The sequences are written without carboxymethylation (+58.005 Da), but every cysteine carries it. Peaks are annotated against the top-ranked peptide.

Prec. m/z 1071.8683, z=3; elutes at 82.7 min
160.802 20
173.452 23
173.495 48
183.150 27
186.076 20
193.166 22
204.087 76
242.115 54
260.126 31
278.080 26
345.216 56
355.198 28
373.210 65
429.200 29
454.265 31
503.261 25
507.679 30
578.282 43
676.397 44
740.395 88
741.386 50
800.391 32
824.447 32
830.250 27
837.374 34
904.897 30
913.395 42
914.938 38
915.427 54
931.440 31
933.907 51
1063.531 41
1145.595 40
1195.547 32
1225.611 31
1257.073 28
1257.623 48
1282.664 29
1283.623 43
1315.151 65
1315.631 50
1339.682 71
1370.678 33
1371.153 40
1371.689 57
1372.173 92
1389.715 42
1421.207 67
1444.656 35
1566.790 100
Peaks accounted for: 740.395 = y6; 1257.623 = y23²⁺; 1315.151 = y24²⁺ +D; 1371.689 = y25²⁺ +L; 1421.207 = y26²⁺ +V; 260.126 = b3 +TTG; 373.210 = b4 +I; 676.397 = y6-CH4SO; 1225.611 = y23-CH4SO²⁺; 1339.682 = y25-CH4SO²⁺; 242.115 = b3-H2O; 355.198 = b4-H2O; 454.265 = b5-H2O; 345.216 = a4
What it could be:
- TTGIVLDSGDGVTHN(deam)VPIYEGYALPHAIM(ox)R (0.20)
- TTGIVLDSGDGVTHNVPIYEGYALPHAIM(ox)R(cit) (0.05)
Measured neutral mass: 3212.583 Da

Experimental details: In terms of species, the sample is from Sus scrofa. The sample: material: vocal fold; treatment: decellularized. Protease: trypsin. Measured on Orbitrap Fusion.